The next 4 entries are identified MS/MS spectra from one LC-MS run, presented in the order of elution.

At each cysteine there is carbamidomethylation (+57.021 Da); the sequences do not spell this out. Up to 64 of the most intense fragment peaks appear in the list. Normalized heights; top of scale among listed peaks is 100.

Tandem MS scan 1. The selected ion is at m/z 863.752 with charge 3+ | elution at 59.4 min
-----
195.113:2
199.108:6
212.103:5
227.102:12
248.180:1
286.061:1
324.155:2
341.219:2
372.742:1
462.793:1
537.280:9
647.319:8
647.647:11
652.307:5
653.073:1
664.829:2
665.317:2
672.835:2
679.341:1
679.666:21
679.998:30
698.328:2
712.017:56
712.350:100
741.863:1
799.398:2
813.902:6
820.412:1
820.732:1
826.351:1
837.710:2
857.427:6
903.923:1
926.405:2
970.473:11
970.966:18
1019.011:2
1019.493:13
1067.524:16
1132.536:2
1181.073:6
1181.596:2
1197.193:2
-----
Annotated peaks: 537.280 (y5); 652.307 (y6); 672.835 (y12 2+); 813.902 (y15 2+); 857.427 (y16 2+); 970.473 (y18 2+); 1019.011 (y19 2+); 1067.524 (y20 2+); 820.412 (y23 3+); 212.103 (b2-H2O); 970.966 (y18 2+ 13C)
Leading candidate: (carb)-SVPEPPPESPGQPNLRPDDSAFGR
Assignment confidence: 90%
Protein's organism: Homo sapiens | Neutral mass: 2588.234 Da | Residues the ladder does not order: V2-E4, P7-E8, P10-Q12, P13-D18, S20-R24

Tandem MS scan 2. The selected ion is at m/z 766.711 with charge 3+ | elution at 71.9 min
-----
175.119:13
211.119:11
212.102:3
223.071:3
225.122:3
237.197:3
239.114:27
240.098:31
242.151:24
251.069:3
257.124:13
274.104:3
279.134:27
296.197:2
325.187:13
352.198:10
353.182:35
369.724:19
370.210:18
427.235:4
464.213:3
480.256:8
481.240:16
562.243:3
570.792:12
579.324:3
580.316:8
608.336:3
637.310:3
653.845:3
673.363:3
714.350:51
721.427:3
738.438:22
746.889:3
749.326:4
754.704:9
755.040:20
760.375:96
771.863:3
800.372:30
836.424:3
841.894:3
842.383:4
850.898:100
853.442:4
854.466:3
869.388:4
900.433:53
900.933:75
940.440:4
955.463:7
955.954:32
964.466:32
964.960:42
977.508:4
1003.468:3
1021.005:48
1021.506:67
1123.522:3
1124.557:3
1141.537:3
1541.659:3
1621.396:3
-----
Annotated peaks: 175.119 (y1); 738.438 (y5); 369.724 (y5 2+); 427.235 (y6 2+); 570.792 (y9 2+); 714.350 (y12 2+); 771.863 (y13 2+); 800.372 (y14 2+); 850.898 (y15 2+); 900.433 (y16 2+); 964.466 (y17 2+); 1021.005 (y18 2+); 257.124 (b2); 370.210 (b3); 608.336 (y4-NH3); 841.894 (y15-H2O 2+); 842.383 (y15-NH3 2+); 955.463 (y17-H2O 2+); 955.954 (y17-NH3 2+); 239.114 (b2-H2O); 240.098 (b2-NH3); 352.198 (b3-H2O); 353.182 (b3-NH3); 480.256 (b4-H2O); 481.240 (b4-NH3); 579.324 (b5-H2O); 1541.659 (b15-H2O); 760.375 (prec-H2O 3+); 242.151 (int QL); 274.104 (int TGD); 900.933 (y16 2+ 13C); 964.960 (y17 2+ 13C); 1021.506 (y18 2+ 13C)
Leading candidate: QQLQVTGDASESAEDIFFRR via the M+1 peak
Assignment confidence: 90%
Protein's organism: Homo sapiens | Neutral mass: 2297.111 Da (M+1 peak) | Residues the ladder does not order: A9-E11, S12-E14, I16-R19

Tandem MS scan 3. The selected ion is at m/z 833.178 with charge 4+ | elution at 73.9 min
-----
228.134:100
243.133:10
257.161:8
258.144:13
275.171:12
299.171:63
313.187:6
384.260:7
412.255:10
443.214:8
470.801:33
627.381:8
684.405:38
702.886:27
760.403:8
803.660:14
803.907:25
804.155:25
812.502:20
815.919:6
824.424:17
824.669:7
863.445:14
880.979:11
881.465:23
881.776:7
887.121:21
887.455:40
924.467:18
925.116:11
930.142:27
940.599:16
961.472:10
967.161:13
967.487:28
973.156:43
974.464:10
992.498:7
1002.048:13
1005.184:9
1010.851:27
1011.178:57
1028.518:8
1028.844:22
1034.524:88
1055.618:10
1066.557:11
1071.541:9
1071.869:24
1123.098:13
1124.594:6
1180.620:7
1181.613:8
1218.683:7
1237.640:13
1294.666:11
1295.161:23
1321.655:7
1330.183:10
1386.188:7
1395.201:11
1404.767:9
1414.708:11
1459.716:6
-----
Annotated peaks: 275.171 (y2); 627.381 (y6); 684.405 (y7); 812.502 (y8); 940.599 (y9); 470.801 (y9 2+); 1055.618 (y10); 1218.683 (y11); 1404.767 (y12); 702.886 (y12 2+); 760.403 (y13 2+); 824.424 (y14 2+); 880.979 (y15 2+); 1002.048 (y17 2+); 1066.557 (y18 2+); 1123.098 (y19 2+); 1180.620 (y20 2+); 1237.640 (y21 2+); 1294.666 (y22 2+); 863.445 (y22 3+); 1330.183 (y23 2+); 887.121 (y23 3+); 930.142 (y24 3+); 973.156 (y25 3+); 1010.851 (y26 3+); 1034.524 (y27 3+); 228.134 (b2); 299.171 (b3); 412.255 (b4); 257.161 (y2-H2O); 258.144 (y2-NH3); 815.919 (y14-NH3 2+); 1321.655 (y23-NH3 2+); 1386.188 (y24-NH3 2+); 384.260 (a4); 243.133 (int LE); 313.187 (int QAL); 443.214 (int ALEE); 887.455 (y23 3+ 13C); 1011.178 (y26 3+ 13C); 1295.161 (y22 2+ 13C)
Leading candidate: VQALEEANNDLENKIQDWYDKKGPAAIQK via the M+1 peak
Assignment confidence: 85%
Other contenders: anything else (15%)
Protein's organism: Homo sapiens | Neutral mass: 3328.683 Da (M+1 peak) | Residues the ladder does not order: V1-Q2, N13-K14, P24-I27, Q28-K29

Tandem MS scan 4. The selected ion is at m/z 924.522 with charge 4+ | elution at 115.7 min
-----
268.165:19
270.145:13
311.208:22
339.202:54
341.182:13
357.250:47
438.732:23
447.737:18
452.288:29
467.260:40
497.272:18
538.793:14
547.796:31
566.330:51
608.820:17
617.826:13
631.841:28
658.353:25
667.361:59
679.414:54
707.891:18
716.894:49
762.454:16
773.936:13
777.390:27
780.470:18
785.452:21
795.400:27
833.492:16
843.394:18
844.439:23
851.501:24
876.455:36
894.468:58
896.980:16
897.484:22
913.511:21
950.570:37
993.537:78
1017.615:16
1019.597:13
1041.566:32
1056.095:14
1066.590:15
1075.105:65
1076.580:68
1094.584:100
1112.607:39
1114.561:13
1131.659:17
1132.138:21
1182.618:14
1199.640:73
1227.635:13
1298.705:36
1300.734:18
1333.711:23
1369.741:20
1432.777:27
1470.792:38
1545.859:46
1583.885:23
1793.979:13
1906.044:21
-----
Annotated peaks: 357.250 (y3); 785.452 (y7); 913.511 (y8); 1041.566 (y9); 1112.607 (y10); 1199.640 (y11); 1298.705 (y12); 1369.741 (y13); 1470.792 (y14); 1583.885 (y15); 1075.105 (y21 2+); 1300.734 (y26 2+); 795.400 (b8); 894.468 (b9); 447.737 (b9 2+); 993.537 (b10); 497.272 (b10 2+); 1094.584 (b11); 547.796 (b11 2+); 631.841 (b13 2+); 1333.711 (b14); 667.361 (b14 2+); 1432.777 (b15); 716.894 (b15 2+); 1545.859 (b16); 1056.095 (b22 2+); 1182.618 (y11-NH3); 1793.979 (y17-NH3); 897.484 (y17-NH3 2+); 1066.590 (y21-NH3 2+); 777.390 (b8-H2O); 876.455 (b9-H2O); 438.732 (b9-H2O 2+); 1076.580 (b11-H2O); 538.793 (b11-H2O 2+); 658.353 (b14-H2O 2+); 707.891 (b15-H2O 2+); 268.165 (int LPG); 270.145 (int TPA); 339.202 (int PAAV); 341.182 (int TPAA); 452.288 (int PAAVL); 467.260 (int PGLAQ); 566.330 (int PGLAQV)
Leading candidate: IHPSTASTVVTPAAVLPGLAQVITAVSAQQNSNLIPK via the M+1 peak
Assignment confidence: 90%
Protein's organism: Homo sapiens | Neutral mass: 3694.059 Da (M+1 peak) | Residues the ladder does not order: I1-T8, P12-A13, P17-V22, N31-L34, I35-K37

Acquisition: The material is from Homo sapiens. Proteolysis was carried out with trypsin. Fragmentation method: HCD.